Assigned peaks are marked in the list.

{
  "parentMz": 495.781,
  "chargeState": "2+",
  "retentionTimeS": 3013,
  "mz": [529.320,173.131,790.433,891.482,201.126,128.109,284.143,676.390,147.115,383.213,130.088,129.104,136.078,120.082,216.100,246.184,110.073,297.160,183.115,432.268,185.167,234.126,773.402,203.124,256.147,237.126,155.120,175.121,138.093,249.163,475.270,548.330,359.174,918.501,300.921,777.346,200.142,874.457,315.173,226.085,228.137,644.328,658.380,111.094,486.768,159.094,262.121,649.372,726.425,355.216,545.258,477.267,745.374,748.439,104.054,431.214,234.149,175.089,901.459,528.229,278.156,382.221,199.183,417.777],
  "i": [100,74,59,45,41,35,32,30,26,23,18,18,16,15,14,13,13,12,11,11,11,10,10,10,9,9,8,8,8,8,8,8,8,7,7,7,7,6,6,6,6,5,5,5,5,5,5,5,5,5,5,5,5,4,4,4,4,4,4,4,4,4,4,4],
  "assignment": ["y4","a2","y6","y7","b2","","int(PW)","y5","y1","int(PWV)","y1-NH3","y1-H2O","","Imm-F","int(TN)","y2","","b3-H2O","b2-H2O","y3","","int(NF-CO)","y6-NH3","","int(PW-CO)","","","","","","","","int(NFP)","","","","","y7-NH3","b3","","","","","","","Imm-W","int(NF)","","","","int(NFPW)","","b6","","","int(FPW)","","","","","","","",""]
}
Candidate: VTNFPWVK
Certainty: 0.99
Modified residues: none
Formula: C49H71N11O11
Monoisotopic mass: 989.5335 Da
Share of listed intensity explained: 70%
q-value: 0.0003
Measured neutral mass: 989.547 Da

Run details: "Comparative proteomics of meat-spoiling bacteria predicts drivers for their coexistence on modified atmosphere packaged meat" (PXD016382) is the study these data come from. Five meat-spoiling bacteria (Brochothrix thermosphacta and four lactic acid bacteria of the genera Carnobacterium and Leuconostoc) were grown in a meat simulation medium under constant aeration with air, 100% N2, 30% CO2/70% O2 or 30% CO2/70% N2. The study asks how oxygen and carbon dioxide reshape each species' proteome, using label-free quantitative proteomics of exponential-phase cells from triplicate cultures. Experimental condition: material: bacterial cells; medium: meat simulation medium; time: exponential growth phase. Proteins were proteolysed with trypsin. Spectra were acquired by HCD fragmentation; the instrument was Q Exactive HF-X.